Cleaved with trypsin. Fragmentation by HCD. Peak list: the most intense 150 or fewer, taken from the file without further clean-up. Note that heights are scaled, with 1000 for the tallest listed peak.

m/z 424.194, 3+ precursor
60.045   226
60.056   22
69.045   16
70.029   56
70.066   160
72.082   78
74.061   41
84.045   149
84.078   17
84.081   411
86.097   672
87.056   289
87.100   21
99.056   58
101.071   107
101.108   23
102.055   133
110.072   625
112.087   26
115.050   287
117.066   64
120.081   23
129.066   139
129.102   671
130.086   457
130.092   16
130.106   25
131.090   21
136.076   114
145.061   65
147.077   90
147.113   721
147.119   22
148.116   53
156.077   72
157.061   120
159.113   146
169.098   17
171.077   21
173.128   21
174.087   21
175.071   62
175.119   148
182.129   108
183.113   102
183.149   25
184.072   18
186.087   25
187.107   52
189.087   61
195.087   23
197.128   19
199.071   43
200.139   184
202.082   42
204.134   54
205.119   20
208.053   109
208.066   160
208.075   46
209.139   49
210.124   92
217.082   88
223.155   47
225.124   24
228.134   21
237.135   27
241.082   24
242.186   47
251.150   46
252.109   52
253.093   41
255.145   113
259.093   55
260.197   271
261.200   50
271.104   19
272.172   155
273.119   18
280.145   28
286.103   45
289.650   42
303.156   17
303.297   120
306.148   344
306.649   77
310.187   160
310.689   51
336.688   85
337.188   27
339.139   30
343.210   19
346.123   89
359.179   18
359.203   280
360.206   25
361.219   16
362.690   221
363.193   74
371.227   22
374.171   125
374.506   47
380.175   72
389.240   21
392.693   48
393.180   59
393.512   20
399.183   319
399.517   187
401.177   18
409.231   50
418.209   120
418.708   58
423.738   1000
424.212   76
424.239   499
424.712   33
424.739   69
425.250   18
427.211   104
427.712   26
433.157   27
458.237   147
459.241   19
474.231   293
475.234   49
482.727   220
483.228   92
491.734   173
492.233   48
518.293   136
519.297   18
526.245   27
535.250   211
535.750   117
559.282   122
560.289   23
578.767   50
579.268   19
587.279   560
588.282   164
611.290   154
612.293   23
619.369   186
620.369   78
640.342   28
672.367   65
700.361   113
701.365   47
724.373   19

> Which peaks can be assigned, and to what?
175.119 [y1]; 272.172 [y2]; 359.203 [y3]; 474.231 [y4]; 611.290 [y5]; 306.148 [y5^2]; 724.373 [y6]; 362.690 [y6^2]; 427.211 [y7^2]; 491.734 [y8^2]; 535.250 [y9^2]; 578.767 [y10^2]; 115.050 [b2]; 202.082 [b3]; 255.145 [y2-NH3]; 418.209 [y7-H2O^2]; 482.727 [y8-H2O^2]; 526.245 [y9-H2O^2]; 184.072 [b3-H2O]; 271.104 [b4-H2O]; 87.056 [a2]; 174.087 [a3]; 346.123 [int SEE]; 433.157 [int SSEE]; 60.045 [immonium S]; 70.066 [immonium P]; 84.045 [immonium E-H2O]; 86.097 [immonium L/I]; 102.055 [immonium E]; 110.072 [immonium H]; 112.087 [immonium R-NH3]; 87.100 [immonium L/I+i]; 306.649 [y5^2+i]; 360.206 [y3+i]; 363.193 [y6^2+i]; 418.708 [y7-H2O^2+i]; 427.712 [y7^2+i]; 475.234 [y4+i]; 483.228 [y8-H2O^2+i]; 492.233 [y8^2+i]; 535.750 [y9^2+i]; 579.268 [y10^2+i]; 612.293 [y5+i]

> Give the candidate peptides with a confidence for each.
GGSSEELHDSPR (confidence 99%)
Likely also present: SVRDEIK (2+, m/z 423.74): 147.113 [y1]; 187.107 [b2]; 260.197 [y2]; 343.210 [b3]; 389.240 [y3]; 458.237 [b4]; 587.279 [b5]; 700.361 [b6]